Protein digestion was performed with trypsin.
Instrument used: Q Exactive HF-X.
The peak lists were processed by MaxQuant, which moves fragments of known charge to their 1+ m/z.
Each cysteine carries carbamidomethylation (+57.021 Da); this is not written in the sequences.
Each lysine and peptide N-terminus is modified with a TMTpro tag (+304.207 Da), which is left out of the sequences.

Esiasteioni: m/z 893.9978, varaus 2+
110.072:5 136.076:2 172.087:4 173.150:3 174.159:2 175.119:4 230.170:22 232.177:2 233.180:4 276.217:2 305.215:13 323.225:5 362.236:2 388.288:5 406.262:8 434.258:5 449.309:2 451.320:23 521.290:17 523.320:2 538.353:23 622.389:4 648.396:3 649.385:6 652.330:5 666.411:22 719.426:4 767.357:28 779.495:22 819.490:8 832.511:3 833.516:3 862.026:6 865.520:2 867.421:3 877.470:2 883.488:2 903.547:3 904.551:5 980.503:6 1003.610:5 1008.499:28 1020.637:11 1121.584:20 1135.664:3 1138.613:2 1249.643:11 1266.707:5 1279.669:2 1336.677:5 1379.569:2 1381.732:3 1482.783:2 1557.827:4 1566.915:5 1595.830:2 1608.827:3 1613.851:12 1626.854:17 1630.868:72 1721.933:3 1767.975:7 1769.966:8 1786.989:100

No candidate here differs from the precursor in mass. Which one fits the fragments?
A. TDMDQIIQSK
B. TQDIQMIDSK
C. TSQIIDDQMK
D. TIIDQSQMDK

The answer is TDMDQIIQSK, option A. Matches among the b and y ions: 16 for A, 6 for B, 4 for C and 4 for D.

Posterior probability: 99%
Matched peaks:
451.320 → y1
538.353 → y2
666.411 → y3
779.495 → y4
1020.637 → y6
1135.664 → y7
1266.707 → y8
1381.732 → y9
406.262 → b1
521.290 → b2
652.330 → b3
767.357 → b4
1008.499 → b6
1121.584 → b7
1249.643 → b8
1336.677 → b9
648.396 → y3-H2O
649.385 → y3-NH3
1003.610 → y6-NH3
980.503 → a6
1786.989 → p
305.215 → cleaved tag